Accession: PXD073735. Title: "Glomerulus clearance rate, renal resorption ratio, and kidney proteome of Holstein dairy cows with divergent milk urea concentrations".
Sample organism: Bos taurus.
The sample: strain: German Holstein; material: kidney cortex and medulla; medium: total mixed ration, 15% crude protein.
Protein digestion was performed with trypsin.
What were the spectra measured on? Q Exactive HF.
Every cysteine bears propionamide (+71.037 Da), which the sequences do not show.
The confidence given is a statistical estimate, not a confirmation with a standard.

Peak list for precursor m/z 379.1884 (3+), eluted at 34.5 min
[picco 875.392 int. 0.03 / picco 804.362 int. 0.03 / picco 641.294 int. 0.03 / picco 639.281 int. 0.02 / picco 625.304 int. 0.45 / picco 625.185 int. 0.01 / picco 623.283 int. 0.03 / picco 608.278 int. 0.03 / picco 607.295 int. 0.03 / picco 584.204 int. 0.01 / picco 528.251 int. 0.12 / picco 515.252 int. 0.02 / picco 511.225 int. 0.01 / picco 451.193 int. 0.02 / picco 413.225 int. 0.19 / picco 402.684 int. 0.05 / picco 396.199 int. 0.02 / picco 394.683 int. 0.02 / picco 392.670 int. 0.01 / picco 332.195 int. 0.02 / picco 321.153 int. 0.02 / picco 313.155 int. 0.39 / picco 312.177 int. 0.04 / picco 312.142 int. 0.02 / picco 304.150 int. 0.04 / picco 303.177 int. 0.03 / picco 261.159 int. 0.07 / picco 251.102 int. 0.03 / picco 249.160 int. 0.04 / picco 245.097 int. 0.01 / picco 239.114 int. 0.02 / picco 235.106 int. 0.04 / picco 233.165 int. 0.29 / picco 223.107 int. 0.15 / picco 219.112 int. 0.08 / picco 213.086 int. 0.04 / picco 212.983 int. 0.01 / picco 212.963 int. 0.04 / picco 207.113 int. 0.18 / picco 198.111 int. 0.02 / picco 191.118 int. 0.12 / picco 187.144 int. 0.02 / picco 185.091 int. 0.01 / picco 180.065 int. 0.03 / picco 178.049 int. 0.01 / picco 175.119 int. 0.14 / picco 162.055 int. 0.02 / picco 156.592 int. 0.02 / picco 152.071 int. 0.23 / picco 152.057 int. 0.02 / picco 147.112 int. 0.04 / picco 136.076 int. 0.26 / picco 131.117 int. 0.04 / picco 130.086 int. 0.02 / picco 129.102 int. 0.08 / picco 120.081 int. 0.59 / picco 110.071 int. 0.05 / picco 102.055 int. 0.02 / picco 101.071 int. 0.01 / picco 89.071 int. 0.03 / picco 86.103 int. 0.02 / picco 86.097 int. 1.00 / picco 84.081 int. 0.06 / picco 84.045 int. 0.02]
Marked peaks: none
Proposed peptide: unassigned
Observed mass: 1134.543 Da